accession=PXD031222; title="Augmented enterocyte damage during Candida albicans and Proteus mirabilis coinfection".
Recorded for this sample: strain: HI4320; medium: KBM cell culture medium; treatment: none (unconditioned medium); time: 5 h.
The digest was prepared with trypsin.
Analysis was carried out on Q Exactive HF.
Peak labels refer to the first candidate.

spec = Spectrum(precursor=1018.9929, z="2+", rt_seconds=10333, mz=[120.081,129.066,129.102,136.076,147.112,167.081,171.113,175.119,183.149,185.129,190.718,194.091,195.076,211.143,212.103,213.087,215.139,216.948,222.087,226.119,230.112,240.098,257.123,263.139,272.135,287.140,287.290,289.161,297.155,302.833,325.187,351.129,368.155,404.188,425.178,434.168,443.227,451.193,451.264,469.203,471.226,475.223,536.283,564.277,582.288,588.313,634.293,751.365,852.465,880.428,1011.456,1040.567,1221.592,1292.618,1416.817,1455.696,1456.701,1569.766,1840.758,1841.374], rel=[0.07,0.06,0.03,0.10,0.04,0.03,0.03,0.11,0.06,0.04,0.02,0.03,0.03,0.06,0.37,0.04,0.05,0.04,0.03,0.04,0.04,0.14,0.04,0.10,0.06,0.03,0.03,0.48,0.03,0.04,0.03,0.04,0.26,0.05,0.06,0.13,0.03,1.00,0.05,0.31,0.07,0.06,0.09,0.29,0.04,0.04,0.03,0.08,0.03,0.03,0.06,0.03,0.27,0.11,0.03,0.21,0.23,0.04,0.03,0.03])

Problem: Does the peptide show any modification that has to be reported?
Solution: Yes, report cyclisation to pyroglutamate on the N-terminus.

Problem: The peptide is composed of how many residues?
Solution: Residues: 17.

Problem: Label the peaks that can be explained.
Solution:
136.076: Imm-Y
175.119: y1
183.149: internal PL-CO
185.129: internal IA
211.143: internal PL
212.103: a2
215.139: internal TI
222.087: b2-H2O
230.112: internal QT
240.098: b2
257.123: internal QQ
272.135: y2-NH3
289.161: y2
351.129: b3-NH3
368.155: b3
404.188: y3
451.193: b4-H2O
469.203: b4
471.226: internal PLME
475.223: y4
564.277: b5-H2O
582.288: b5
588.313: y5
634.293: internal PLMEY
751.365: y6
880.428: y7
1011.456: y8
1221.592: y10
1292.618: y11
1455.696: y12
1456.701: y12 13C

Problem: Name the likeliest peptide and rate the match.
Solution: (-17.03)-QQQTIYAPLMEYIADNR
Certainty: 99%

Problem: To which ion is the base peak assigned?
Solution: m/z 451.193 is due to b4-H2O, that is, the first 4 residues (QQQT), charge 1+ after loss of water.

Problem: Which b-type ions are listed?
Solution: b2, b3, b4 and b5.

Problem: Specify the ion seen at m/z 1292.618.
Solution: Peak m/z 1292.618 -> y11: the last 11 residues (APLMEYIADNR), charge 1+.

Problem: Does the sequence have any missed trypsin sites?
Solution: No.